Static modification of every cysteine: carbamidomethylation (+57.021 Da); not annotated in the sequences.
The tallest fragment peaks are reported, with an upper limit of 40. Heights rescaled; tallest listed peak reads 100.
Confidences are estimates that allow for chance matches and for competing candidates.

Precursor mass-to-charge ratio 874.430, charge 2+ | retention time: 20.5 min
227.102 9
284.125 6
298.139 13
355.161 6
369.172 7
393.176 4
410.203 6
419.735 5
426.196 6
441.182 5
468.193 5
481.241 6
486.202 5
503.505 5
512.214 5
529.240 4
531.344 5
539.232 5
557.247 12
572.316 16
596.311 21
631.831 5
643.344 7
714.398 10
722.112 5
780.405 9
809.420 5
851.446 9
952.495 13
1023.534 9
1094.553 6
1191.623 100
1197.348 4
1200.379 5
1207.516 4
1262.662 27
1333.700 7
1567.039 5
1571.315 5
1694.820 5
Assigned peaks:
572.316: y5
643.344: y6 +A
714.398: y7 +A
851.446: y8 +H
952.495: y9 +T
1023.534: y10 +A
1094.553: y11 +A
1191.623: y12 +P
596.311: y12^2
1262.662: y13 +A
631.831: y13^2
1333.700: y14 +A
780.405: y16^2 +PE
486.202: b5
557.247: b6 +A
468.193: b5-H2O
539.232: b6-H2O
227.102: internal-PE
284.125: internal-GPE
298.139: internal-PEA
355.161: internal-GPEA
Possible sequences:
* MGPEAAPAATHAAPQATR, 99%
PTMs: none; Theoretical neutral mass: 1746.8472 Da; Intensity explained: 76%; Bonds covered: 11 of 17; Precursor neutral mass: 1746.845 Da

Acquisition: Experimental condition: run type: standard. Fragmentation technique: HCD. Material: synthetic peptides.